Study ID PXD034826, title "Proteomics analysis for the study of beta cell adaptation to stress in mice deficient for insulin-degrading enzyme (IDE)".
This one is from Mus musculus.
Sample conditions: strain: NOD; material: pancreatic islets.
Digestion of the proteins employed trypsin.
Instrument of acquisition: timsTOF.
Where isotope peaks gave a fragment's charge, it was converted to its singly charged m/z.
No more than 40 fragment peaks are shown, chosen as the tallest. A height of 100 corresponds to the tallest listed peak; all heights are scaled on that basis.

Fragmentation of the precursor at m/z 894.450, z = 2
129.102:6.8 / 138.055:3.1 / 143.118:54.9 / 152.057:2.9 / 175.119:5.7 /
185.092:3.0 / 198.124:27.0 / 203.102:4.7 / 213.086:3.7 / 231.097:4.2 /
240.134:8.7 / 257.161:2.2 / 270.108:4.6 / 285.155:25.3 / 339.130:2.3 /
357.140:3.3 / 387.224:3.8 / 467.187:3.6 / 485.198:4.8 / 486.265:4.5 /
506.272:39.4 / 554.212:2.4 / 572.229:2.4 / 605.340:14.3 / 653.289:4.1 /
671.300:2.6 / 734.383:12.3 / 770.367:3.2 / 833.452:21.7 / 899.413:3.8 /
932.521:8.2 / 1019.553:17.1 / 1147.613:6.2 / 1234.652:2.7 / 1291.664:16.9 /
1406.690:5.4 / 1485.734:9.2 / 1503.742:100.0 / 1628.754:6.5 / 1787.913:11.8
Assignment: (cam)-INPDGSQSVVEVPYAR - 70%
Peaks accounted for:
a1 143.12
y1 175.12
int PD-CO 185.09
int PD 213.09
a2 257.16
int PDG 270.11
b2 285.16
int PDGS 357.14
int PDGSQ 485.20
y4 506.27
int PDGSQS 572.23
y5 605.34
y6 734.38
y7 833.45
y8 932.52
y9 1019.55
y10 1147.61
y11 1234.65
y12 1291.66
y13 1406.69
y14-H2O 1485.73
y14 1503.74